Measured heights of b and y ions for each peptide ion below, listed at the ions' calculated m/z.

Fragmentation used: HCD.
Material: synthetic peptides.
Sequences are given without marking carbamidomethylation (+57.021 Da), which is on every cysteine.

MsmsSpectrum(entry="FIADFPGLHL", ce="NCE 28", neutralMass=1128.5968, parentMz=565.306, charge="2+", peak_list={261.160: (357, "b2"), 268.663: (8, "y5(2+)"), 269.161: (533, "y2"), 332.197: (38, "b3"), 342.197: (11, "y6(2+)"), 382.245: (55, "y3"), 439.266: (55, "y4"), 447.224: (43, "b4"), 536.319: (748, "y5"), 594.292: (7, "b5"), 683.388: (476, "y6"), 798.414: (179, "y7"), 869.452: (999, "y8"), 982.536: (66, "y9")})

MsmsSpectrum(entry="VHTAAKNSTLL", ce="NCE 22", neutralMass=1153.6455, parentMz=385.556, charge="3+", peak_list={132.102: (999, "y1"), 237.135: (256, "b2"), 245.186: (78, "y2"), 338.182: (57, "b3"), 361.701: (33, "b7(2+)"), 405.217: (48, "b8(2+)"), 409.219: (56, "b4"), 455.741: (311, "b9(2+)"), 480.257: (128, "b5"), 512.283: (386, "b10(2+)"), 608.352: (57, "b6"), 722.394: (58, "b7"), 809.426: (35, "b8"), 910.474: (63, "b9")})

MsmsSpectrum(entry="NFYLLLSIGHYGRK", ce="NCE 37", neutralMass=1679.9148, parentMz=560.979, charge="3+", peak_list={147.113: (276, "y1"), 262.119: (293, "b2"), 330.682: (137, "y5(2+)"), 359.193: (284, "y6(2+)"), 360.235: (155, "y3"), 415.735: (91, "y7(2+)"), 425.182: (344, "b3"), 459.251: (499, "y8(2+)"), 515.793: (458, "y9(2+)"), 523.299: (298, "y4"), 572.335: (394, "y10(2+)"), 628.877: (158, "y11(2+)"), 660.358: (350, "y5"), 661.351: (70, "b11(2+)"), 710.409: (111, "y12(2+)"), 717.379: (956, "y6"), 830.463: (430, "y7"), 917.495: (999, "y8"), 1030.579: (488, "y9"), 1143.663: (242, "y10")})

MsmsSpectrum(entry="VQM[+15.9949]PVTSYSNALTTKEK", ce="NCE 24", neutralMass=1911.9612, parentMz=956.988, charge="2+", peak_list={228.134: (282, "b2"), 375.170: (404, "b3"), 505.298: (71, "y4"), 571.291: (125, "b5"), 606.346: (113, "y5"), 769.907: (440, "y14(2+)"), 843.424: (999, "y15(2+)"), 907.454: (98, "y16(2+)"), 991.542: (109, "y9"), 1154.605: (127, "y10"), 1241.637: (214, "y11"), 1342.685: (333, "y12"), 1538.806: (949, "y14"), 1685.841: (78, "y15")})

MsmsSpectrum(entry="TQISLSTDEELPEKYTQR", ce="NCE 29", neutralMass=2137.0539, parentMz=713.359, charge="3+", peak_list={175.119: (88, "y1"), 230.114: (960, "b2"), 343.198: (117, "b3"), 404.225: (59, "y3"), 430.230: (32, "b4"), 461.243: (88, "y7(2+)"), 517.785: (54, "y8(2+)"), 567.289: (90, "y4"), 582.306: (45, "y9(2+)"), 646.828: (90, "y10(2+)"), 695.383: (109, "y5"), 704.341: (217, "y11(2+)"), 754.865: (146, "y12(2+)"), 798.381: (497, "y13(2+)"), 824.426: (31, "y6"), 846.420: (16, "b8"), 854.923: (243, "y14(2+)"), 867.925: (19, "b15(2+)"), 898.439: (999, "y15(2+)"), 921.479: (631, "y7"), 954.981: (843, "y16(2+)"), 1034.563: (137, "y8"), 1104.505: (18, "b10"), 1163.605: (75, "y9"), 1292.648: (61, "y10"), 1407.675: (53, "y11"), 1508.723: (20, "y12"), 1595.755: (50, "y13")})

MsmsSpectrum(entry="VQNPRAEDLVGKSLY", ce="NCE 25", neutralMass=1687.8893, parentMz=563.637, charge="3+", peak_list={182.081: (167, "y1"), 228.134: (844, "b2"), 295.165: (19, "y2"), 298.169: (10, "b5(2+)"), 333.695: (88, "y6(2+)"), 342.177: (146, "b3"), 382.197: (19, "y3"), 390.237: (22, "y7(2+)"), 398.209: (34, "b7(2+)"), 439.230: (5, "b4"), 447.750: (3, "y8(2+)"), 455.723: (108, "b8(2+)"), 510.292: (19, "y4"), 512.265: (155, "b9(2+)"), 512.271: (155, "y9(2+)"), 561.799: (57, "b10(2+)"), 567.314: (293, "y5"), 590.309: (5, "b11(2+)"), 595.331: (3, "b5"), 625.841: (11, "y11(2+)"), 654.357: (8, "b12(2+)"), 666.382: (128, "y6"), 674.367: (354, "y12(2+)"), 697.873: (17, "b13(2+)"), 731.388: (999, "y13(2+)"), 754.415: (44, "b14(2+)"), 779.466: (24, "y7"), 795.411: (167, "b7"), 795.418: (167, "y14(2+)"), 894.493: (12, "y8"), 910.438: (36, "b8"), 1023.522: (56, "b9"), 1023.536: (56, "y9"), 1094.573: (2, "y10"), 1122.590: (6, "b10"), 1179.612: (3, "b11")})

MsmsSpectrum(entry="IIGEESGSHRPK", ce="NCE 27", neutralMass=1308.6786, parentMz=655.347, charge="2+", peak_list={227.175: (263, "b2"), 244.166: (253, "y2"), 284.197: (53, "b3"), 384.709: (29, "y7(2+)"), 400.267: (118, "y3"), 413.239: (79, "b4"), 449.230: (74, "y8(2+)"), 513.752: (58, "y9(2+)"), 533.767: (91, "b10(2+)"), 537.326: (80, "y4"), 542.263: (999, "y10(2+)"), 598.805: (502, "y11(2+)"), 624.358: (33, "y5"), 681.379: (170, "y6"), 768.411: (249, "y7"), 897.454: (257, "y8"), 910.427: (52, "b9"), 1026.496: (48, "y9"), 1066.528: (270, "b10"), 1083.518: (755, "y10")})

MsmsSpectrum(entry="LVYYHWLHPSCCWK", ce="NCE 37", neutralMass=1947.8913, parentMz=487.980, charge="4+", peak_list={147.113: (177, "y1"), 213.160: (95, "b2"), 333.192: (138, "y2"), 419.173: (360, "y6(2+)"), 470.878: (135, "y10(3+)"), 487.702: (136, "y7(2+)"), 493.223: (166, "y3"), 525.232: (22, "y11(3+)"), 637.284: (73, "y9(2+)"), 653.253: (194, "y4"), 705.813: (114, "y10(2+)"), 740.285: (440, "y5"), 787.345: (38, "y11(2+)"), 837.338: (999, "y6"), 862.425: (80, "b6"), 974.397: (106, "y7"), 1087.481: (155, "y8"), 1273.561: (104, "y9")})

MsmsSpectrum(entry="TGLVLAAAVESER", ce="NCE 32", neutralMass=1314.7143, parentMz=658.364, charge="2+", peak_list={159.076: (77, "b2"), 175.119: (82, "y1"), 272.160: (682, "b3"), 304.162: (17, "y2"), 371.229: (194, "b4"), 391.194: (100, "y3"), 484.313: (54, "b5"), 520.236: (90, "y4"), 555.350: (34, "b6"), 619.305: (176, "y5"), 626.387: (15, "b7"), 690.342: (343, "y6"), 697.424: (14, "b8"), 761.379: (636, "y7"), 832.416: (982, "y8"), 945.500: (999, "y9"), 1044.568: (287, "y10"), 1157.652: (9, "y11"), 1214.674: (5, "y12")})